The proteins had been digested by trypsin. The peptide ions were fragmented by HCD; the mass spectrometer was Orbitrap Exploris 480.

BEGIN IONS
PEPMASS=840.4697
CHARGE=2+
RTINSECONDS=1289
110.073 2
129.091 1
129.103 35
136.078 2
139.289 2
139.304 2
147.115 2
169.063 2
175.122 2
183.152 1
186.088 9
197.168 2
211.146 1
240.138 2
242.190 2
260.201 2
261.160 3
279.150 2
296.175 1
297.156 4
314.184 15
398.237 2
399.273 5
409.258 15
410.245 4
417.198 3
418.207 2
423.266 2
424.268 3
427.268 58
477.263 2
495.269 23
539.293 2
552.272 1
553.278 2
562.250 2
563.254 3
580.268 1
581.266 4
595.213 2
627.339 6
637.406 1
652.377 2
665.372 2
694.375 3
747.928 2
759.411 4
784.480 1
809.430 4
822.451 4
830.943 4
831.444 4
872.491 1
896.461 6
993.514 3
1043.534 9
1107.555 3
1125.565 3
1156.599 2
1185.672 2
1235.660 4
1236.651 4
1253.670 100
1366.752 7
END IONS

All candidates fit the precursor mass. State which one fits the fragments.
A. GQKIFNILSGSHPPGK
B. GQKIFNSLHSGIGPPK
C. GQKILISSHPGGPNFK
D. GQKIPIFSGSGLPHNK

Answer: D
Matched b and y ions: 9 for A, 9 for B, 8 for C and 17 for D.

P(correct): 99%
Matched peaks:
  110.073 H immonium
  129.103 y1-18
  147.115 y1
  169.063 b2-17
  183.152 internal IP-28
  186.088 b2
  211.146 internal IP
  261.160 y2
  296.175 b3-18
  297.156 b3-17
  314.184 b3
  399.273 a4
  409.258 b4-18
  410.245 b4-17
  427.268 b4
  477.263 y4-18
  495.269 y4
  627.339 y12^2+
  637.406 b6
  665.372 y6
  747.928 y14^2+
  784.480 b7
  809.430 y8
  896.461 y9
  1043.534 y10
  1185.672 b12
  1235.660 y12-18
  1236.651 y12-17
  1253.670 y12
  1366.752 y13